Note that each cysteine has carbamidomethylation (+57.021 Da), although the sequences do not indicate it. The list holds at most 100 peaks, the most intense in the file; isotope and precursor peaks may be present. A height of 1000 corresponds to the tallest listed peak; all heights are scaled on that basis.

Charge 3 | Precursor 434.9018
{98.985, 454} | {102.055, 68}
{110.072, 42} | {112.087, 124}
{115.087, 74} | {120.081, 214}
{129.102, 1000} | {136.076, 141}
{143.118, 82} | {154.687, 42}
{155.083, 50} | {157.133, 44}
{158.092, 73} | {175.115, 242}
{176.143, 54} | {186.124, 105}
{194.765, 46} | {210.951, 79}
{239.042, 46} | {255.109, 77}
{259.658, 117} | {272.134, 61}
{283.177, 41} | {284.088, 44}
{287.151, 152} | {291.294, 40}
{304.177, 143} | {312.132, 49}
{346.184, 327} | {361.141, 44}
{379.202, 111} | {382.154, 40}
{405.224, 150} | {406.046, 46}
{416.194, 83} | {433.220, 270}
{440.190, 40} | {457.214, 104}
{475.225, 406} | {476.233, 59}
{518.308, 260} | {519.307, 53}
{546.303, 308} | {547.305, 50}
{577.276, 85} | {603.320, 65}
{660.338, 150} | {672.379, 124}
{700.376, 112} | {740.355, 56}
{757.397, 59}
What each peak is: y4 (475.225) | y3 (346.184) | b4 (546.303) | b3 (433.220) | a4 (518.308) | immonium F (120.081) | b2-NH3 (287.151) | a3 (405.224) | y6 (660.338) | b2 (304.177) | immonium R-NH3 (112.087) | a6 (672.379) | b6 (700.376) | y7++ (379.202) | int(GK) (186.124) | y4-H2O (457.214) | b3-NH3 (416.194) | y1-NH3 (158.092) | immonium E (102.055) | y5 (603.320) | y2-NH3 (272.134) | y7 (757.397) | y4 isotope (476.233) | a4 isotope (519.307) | int(PG) (155.083) | b4 isotope (547.305) | int(PGK) (283.177)
Interpretation: FRELPGKEGNR
Reliability: confident, 99%
Modifications: none
Formula: C56H91N19O17
Calculated monoisotopic mass: 1301.6840 Da
Precursor error: -0.4 ppm
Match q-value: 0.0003
Neutral mass: 1301.684 Da
Order not fixed by the main ion series: F1-R2, G9-R11

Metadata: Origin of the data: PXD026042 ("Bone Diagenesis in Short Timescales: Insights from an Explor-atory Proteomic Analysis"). The sample was prepared from Rattus rattus. Sample details: material: limb bone; extract: acid-insoluble guanidine hydrochloride extract. Enzymatic digestion was performed using trypsin. For these measurements the instrument was Q Exactive HF.